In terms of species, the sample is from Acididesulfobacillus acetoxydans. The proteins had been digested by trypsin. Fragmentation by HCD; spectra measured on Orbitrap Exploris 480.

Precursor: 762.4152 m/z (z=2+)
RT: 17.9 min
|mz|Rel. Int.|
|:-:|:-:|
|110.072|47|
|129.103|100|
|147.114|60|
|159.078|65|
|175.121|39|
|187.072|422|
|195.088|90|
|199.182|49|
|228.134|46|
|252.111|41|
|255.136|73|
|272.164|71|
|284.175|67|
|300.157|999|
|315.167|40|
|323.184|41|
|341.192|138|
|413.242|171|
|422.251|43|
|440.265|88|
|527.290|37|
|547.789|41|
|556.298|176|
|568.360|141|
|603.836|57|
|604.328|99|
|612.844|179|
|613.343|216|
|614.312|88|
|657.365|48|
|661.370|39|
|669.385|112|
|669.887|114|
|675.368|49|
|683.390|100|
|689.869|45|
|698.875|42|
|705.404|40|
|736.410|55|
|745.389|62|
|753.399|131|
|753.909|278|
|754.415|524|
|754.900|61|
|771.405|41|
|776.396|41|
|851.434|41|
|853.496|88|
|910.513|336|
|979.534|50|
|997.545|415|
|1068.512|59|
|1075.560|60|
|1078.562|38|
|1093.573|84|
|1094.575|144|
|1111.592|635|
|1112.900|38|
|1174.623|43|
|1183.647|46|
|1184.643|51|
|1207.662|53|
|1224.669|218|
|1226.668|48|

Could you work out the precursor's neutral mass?
1522.816 Da, the result of (m/z minus 1.00728) times 2.

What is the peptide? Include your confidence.
- DALLNSGVADKVGHK (99%)

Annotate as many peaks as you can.
y1 +K 147.114
y2 +H 284.175
y3 +G 341.192
y4 +V 440.265
y5 +K 568.360
y6 +D 683.390
y7 +A 754.415
y8 +V 853.496
y9 +G 910.513
y10 +S 997.545
y11 +N 1111.592
y11++ 556.298
y12 +L 1224.669
y12++ 612.844
y13++ +L 669.385
b2 +DA 187.072
b3 +L 300.157
b4 +L 413.242
b5 +N 527.290
b6 +S 614.312
b12 1183.647
y1-H2O 129.103
y3-H2O 323.184
y4-H2O 422.251
y7-H2O 736.410
y10-H2O 979.534
y11-H2O 1093.573
y11-NH3 1094.575
y11-NH3++ 547.789
y12-NH3 1207.662
y12-H2O++ 603.836
y12-NH3++ 604.328
a2 159.078
a3 272.164
prec-H2O++ 753.399
prec-NH3++ 753.909
GH internal 195.088
LN internal 228.134
LNS internal 315.167
immonium H 110.072
y12++ M+1 613.343
y13++ M+1 669.887
b12 M+1 1184.643

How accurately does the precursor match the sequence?
Error +3.6 ppm vs. calculated m/z 762.4125.